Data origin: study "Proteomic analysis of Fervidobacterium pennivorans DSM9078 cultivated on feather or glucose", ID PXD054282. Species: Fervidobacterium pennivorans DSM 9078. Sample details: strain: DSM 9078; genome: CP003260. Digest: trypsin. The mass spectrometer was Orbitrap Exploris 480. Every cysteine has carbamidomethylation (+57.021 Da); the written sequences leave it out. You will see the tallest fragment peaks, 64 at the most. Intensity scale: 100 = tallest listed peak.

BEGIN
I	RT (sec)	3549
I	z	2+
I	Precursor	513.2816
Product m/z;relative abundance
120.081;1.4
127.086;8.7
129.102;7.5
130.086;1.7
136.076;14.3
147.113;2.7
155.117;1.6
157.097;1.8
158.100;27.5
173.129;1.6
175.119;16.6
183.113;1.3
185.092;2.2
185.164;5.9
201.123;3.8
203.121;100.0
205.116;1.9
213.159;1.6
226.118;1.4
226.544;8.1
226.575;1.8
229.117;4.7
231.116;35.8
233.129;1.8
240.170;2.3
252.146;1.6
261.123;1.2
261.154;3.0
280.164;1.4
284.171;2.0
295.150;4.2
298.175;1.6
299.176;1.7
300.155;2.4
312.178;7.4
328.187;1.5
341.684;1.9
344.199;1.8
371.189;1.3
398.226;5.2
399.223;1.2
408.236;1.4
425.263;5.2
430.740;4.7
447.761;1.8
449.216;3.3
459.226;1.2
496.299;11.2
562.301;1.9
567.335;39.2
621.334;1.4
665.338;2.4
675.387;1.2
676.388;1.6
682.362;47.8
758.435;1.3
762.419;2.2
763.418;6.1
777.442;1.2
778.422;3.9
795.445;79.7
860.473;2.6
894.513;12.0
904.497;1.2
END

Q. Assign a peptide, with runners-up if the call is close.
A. MVLDAAIHR, probability 0.99

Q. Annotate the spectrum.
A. a2 (203.121), y7 (795.445), y6 (682.362), y5 (567.335), b2 (231.116), y1 (175.119), y8 (894.513), y4 (496.299), y2 (312.178), int(VL-28) (185.164), y7^2 (398.226), y3 (425.263), int(LD) (229.117), y2-17 (295.150), y7-17 (778.422), int(LD-28) (201.123), y6-17 (665.338), int(LDA) (300.155), y5^2 (284.171), y6^2 (341.684), b3 (344.199), y8^2 (447.761), int(VL) (213.159), int(VLD) (328.187), y3-17 (408.236), int(LDAA) (371.189), int(VLDA) (399.223), b4 (459.226), y7-18 (777.442)

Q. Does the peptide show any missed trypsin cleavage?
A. Missed sites: 0.

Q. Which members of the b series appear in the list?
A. b2, b3 and b4.